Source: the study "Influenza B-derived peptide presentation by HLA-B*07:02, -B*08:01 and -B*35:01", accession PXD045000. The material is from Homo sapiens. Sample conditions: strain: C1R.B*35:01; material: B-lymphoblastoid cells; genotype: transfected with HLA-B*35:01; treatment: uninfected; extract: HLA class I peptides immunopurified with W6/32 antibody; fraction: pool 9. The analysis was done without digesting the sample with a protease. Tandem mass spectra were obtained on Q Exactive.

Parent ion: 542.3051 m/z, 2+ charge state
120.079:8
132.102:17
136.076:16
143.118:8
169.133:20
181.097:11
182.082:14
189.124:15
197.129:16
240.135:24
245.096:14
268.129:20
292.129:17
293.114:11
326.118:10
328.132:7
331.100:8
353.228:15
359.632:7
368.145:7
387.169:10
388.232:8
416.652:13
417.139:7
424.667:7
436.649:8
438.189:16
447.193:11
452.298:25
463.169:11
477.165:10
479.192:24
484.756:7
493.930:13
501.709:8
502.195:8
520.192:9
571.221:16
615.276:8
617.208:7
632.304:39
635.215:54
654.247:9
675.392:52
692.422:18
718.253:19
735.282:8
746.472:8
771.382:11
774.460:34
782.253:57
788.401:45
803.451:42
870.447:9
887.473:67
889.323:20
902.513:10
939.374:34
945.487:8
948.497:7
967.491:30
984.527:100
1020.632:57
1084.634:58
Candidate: VPVRPPQQY
Confidence in the match: 0.99
Competing matches: none
Mods: none
Elemental formula: C50H78N14O13
Calculated monoisotopic mass: 1082.5873 Da
Precursor mass error: +7.7 ppm
Protein match: Ubiquitin carboxyl-terminal hydrolase BAP1 (BAP1, Q92560)
Organism: Homo sapiens
Annotation:
120.079:8 = none
132.102:17 = none
136.076:16 = immonium Y
143.118:8 = none
169.133:20 = a2
181.097:11 = none
182.082:14 = y1
189.124:15 = none
197.129:16 = b2
240.135:24 = none
245.096:14 = none
268.129:20 = none
292.129:17 = y2-18
293.114:11 = y2-17
326.118:10 = none
328.132:7 = none
331.100:8 = none
353.228:15 = internal-PVR
359.632:7 = none
368.145:7 = none
387.169:10 = none
388.232:8 = none
416.652:13 = none
417.139:7 = none
424.667:7 = none
436.649:8 = none
438.189:16 = none
447.193:11 = none
452.298:25 = b4
463.169:11 = none
477.165:10 = none
479.192:24 = none
484.756:7 = none
493.930:13 = none
501.709:8 = none
502.195:8 = none
520.192:9 = none
571.221:16 = none
615.276:8 = y5-17
617.208:7 = none
632.304:39 = y5
635.215:54 = none
654.247:9 = none
675.392:52 = internal-PVRPPQ
692.422:18 = none
718.253:19 = none
735.282:8 = none
746.472:8 = a7
771.382:11 = y6-17
774.460:34 = b7
782.253:57 = none
788.401:45 = y6
803.451:42 = none
870.447:9 = y7-17
887.473:67 = y7
889.323:20 = none
902.513:10 = b8
939.374:34 = none
945.487:8 = none
948.497:7 = none
967.491:30 = y8-17
984.527:100 = y8
1020.632:57 = none
1084.634:58 = none